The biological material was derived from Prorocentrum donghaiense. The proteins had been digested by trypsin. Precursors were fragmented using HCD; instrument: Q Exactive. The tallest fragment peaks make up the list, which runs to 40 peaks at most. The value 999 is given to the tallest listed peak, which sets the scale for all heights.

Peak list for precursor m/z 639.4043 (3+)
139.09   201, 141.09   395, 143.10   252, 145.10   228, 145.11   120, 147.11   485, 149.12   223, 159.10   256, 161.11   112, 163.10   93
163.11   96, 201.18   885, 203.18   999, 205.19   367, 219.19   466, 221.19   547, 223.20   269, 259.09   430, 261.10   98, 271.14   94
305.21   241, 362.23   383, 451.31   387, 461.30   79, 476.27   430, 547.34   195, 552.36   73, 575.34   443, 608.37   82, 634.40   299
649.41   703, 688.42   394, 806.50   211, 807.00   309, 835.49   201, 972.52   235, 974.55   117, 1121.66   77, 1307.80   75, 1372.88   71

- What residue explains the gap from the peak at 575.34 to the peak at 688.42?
  The gap is 113.08, which matches leucine or isoleucine (L/I), residue mass 113.08.

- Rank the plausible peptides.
  (itraq8)-GNVLFK(itraq8)PTK(itraq8) (confidence 0.99)

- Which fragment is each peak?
  y1 451.31; y2 552.36; y3 649.41; b1 362.23; b2 476.27; b3 575.34; b4 688.42; b5 835.49; b6²⁺ 634.40; a3 547.34; intact tag 305.21

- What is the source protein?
  Phosphoribosyl-AMP cyclohydrolase (PCOR1329_LOCUS21886, A0ABN9RNZ8, Prorocentrum cordatum), residues 322 to 330 (shared; other genes: 2).

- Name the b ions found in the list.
  b1, b2, b3, b4, b5 and b6.